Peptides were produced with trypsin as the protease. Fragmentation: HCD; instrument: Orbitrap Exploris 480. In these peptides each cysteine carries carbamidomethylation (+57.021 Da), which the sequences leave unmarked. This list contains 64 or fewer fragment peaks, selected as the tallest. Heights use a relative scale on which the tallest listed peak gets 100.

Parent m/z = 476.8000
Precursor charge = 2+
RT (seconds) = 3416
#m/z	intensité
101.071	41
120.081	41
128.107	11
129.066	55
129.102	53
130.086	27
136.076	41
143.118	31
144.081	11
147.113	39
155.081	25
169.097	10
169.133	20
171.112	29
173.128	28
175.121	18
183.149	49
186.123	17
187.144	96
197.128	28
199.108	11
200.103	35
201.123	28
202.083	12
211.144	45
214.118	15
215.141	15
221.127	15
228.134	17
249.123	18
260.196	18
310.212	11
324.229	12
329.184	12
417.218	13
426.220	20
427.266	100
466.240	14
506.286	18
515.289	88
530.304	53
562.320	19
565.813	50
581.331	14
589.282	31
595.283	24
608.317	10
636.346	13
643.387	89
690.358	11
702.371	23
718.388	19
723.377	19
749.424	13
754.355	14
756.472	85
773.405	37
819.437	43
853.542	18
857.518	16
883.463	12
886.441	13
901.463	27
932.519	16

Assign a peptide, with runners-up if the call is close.
VPLIINQR 99%

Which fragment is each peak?
101.071 = immonium Q; 169.133 = a2+; 175.121 = y1+; 197.128 = b2+; 310.212 = b3+; 324.229 = int. PLI; 417.218 = y3+; 427.266 = y7++; 530.304 = y4+; 643.387 = y5+; 756.472 = y6+
Probable co-eluting peptide: AGAVTPLTHSSFLK (3+), giving 129.066 = b2+; 147.113 = y1+; 200.103 = b3+; 260.196 = y2+; 581.331 = y5+; 718.388 = y6+; 819.437 = y7+; 932.519 = y8+